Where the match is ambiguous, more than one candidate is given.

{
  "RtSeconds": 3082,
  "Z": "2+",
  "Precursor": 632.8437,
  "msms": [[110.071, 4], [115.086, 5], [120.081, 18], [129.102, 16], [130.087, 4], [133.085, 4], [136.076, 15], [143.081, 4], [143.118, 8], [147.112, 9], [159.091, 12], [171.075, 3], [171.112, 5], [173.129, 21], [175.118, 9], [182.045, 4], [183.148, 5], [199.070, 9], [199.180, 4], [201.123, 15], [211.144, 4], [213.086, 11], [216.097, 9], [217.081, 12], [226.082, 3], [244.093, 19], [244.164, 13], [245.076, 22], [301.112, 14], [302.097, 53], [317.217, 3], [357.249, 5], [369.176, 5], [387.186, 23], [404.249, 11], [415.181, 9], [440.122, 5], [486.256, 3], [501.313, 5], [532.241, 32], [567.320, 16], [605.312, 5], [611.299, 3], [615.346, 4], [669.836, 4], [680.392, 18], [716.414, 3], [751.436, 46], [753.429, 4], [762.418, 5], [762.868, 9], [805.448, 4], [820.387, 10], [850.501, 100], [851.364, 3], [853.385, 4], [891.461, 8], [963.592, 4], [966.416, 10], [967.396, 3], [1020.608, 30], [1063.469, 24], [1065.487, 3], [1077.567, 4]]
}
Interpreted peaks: 147.11 = y1 +K | 317.22 = y3 +GL | 404.25 = y4 +S | 567.32 = y5 +Y | 680.39 = y6 +L | 751.44 = y7 +A | 850.50 = y8 +V | 963.59 = y9 +I | 1020.61 = y10 +G | 245.08 = b2 +N(deam)E | 302.10 = b3 +G | 415.18 = b4 +I | 129.10 = y1-H2O | 130.09 = y1-NH3 | 217.08 = a2 | 387.19 = a4 | 143.12 = int. GI-CO | 171.11 = int. GI | 136.08 = imm. Y
Leading candidate: N(deam)EGIVALYSGLK (secure, 99%)
Modified residues: deamidation on N1
Theoretical neutral mass: 1263.6711 Da
Precursor mass error: +1.4 ppm
Protein: Mitochondrial ornithine transporter 2 (SLC25A2, Q9BXI2)
Position in protein: 259-270
Organism: Homo sapiens
Order not fixed by the main ion series: N1-E2, G10-L11

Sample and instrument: Sample organism: Homo sapiens. The sample was digested using trypsin. The technique used to fragment the peptides was HCD.